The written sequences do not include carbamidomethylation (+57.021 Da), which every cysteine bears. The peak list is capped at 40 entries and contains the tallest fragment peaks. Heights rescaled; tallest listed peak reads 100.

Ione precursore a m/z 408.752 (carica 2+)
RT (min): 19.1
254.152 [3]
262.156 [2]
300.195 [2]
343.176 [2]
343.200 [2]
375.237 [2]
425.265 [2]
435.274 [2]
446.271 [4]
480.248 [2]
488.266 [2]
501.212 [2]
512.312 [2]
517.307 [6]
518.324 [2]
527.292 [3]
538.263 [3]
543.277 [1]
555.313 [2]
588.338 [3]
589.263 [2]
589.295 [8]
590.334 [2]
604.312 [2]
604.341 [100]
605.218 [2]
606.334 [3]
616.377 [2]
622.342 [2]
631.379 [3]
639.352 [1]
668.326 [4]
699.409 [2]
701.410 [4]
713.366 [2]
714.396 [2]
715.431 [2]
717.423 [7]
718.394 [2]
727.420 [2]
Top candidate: VLSAAISR, near certain, 99%
Modified residues: none
Chemical formula: C35H65N11O11
Theoretical neutral mass: 815.4865 Da
Explained intensity: 64%
Cleavage: one end was not made by the enzyme
Matched peaks:
254.152 [3] <unassigned>
262.156 [2] <y2>
300.195 [2] <b3>
343.176 [2] <unassigned>
343.200 [2] <internal LSAA>
375.237 [2] <y3>
425.265 [2] <unassigned>
435.274 [2] <unassigned>
446.271 [4] <y4>
480.248 [2] <unassigned>
488.266 [2] <unassigned>
501.212 [2] <unassigned>
512.312 [2] <unassigned>
517.307 [6] <y5>
518.324 [2] <unassigned>
527.292 [3] <unassigned>
538.263 [3] <unassigned>
543.277 [1] <unassigned>
555.313 [2] <unassigned>
588.338 [3] <unassigned>
589.263 [2] <unassigned>
589.295 [8] <unassigned>
590.334 [2] <unassigned>
604.312 [2] <unassigned>
604.341 [100] <y6>
605.218 [2] <unassigned>
606.334 [3] <unassigned>
616.377 [2] <unassigned>
622.342 [2] <unassigned>
631.379 [3] <unassigned>
639.352 [1] <unassigned>
668.326 [4] <unassigned>
699.409 [2] <y7-H2O>
701.410 [4] <unassigned>
713.366 [2] <unassigned>
714.396 [2] <unassigned>
715.431 [2] <unassigned>
717.423 [7] <y7>
718.394 [2] <unassigned>
727.420 [2] <unassigned>

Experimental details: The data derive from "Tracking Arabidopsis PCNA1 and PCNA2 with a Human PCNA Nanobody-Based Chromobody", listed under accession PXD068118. The sample was obtained from Arabidopsis thaliana. Conditions of this sample: material: flower buds; genotype: pPCNA1-PCNA1-TagRFP expressing; treatment: pull-down with RFP-Trap; extract: formaldehyde cross-linked RFP-Trap immunoprecipitate. The protease here was trypsin. The instrument used was timsTOF Pro 2.